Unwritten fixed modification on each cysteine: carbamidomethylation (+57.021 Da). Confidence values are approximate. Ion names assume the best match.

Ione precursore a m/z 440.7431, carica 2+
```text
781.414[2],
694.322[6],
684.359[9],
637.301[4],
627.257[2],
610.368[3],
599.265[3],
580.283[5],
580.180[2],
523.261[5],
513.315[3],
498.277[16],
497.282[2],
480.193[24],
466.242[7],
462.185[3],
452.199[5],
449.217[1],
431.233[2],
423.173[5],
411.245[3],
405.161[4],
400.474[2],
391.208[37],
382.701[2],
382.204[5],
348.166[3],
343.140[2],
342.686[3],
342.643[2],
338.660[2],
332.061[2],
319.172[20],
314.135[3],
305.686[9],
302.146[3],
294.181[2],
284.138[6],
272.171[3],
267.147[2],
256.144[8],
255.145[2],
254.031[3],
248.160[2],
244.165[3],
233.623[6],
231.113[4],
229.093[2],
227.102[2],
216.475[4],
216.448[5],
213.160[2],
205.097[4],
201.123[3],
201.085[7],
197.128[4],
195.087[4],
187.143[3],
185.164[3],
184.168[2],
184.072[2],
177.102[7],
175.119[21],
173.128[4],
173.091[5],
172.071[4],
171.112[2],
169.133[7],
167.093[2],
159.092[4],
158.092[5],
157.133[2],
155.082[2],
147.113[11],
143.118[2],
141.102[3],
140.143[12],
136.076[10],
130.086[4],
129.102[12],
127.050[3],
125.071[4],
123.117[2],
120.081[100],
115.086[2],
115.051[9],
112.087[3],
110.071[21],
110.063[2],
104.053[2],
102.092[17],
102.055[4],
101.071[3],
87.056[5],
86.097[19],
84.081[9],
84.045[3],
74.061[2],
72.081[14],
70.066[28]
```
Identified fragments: 175.119 y1 | 411.245 y3 | 498.277 y4 | 684.359 y5 | 342.686 y5 2+ | 781.414 y6 | 391.208 y6 2+ | 197.128 b2 | 158.092 y1-NH3 | 382.204 y6-H2O 2+ | 382.701 y6-NH3 2+ | 169.133 a2 | 70.066 imm. P | 72.081 imm. V | 110.071 imm. H | 112.087 imm. R-NH3 | 159.092 imm. W
Possible peptides:
1. VPWSHVR	0.95
Modifications: none
Molecular formula: C41H61N13O9
Theoretical neutral mass: 879.4715 Da
Intensity explained: 28%
Backbone bonds with an ion: 5 of 6
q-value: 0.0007
Protein match: Probable aminopeptidase NPEPL1 (Npepl1, Q6NSR8)
Neutral mass: 879.472 Da
Stretches of unproven order: H5-V6
Likely co-fragmented peptide: HGGGGGGFGGGGFGSR (3+, m/z 440.87): 195.087 b2 | 319.172 y3 | 423.173 b6 | 466.242 y4 | 480.193 b7 | 523.261 y5 | 580.283 y6 | 637.301 y7 | 694.322 y8

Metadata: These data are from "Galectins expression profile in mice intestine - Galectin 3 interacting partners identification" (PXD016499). The origin of the sample is Mus musculus. Sample conditions: strain: C57BL/6; material: jejunum enterocytes. Proteolytic enzyme: trypsin. Fragmentation: HCD.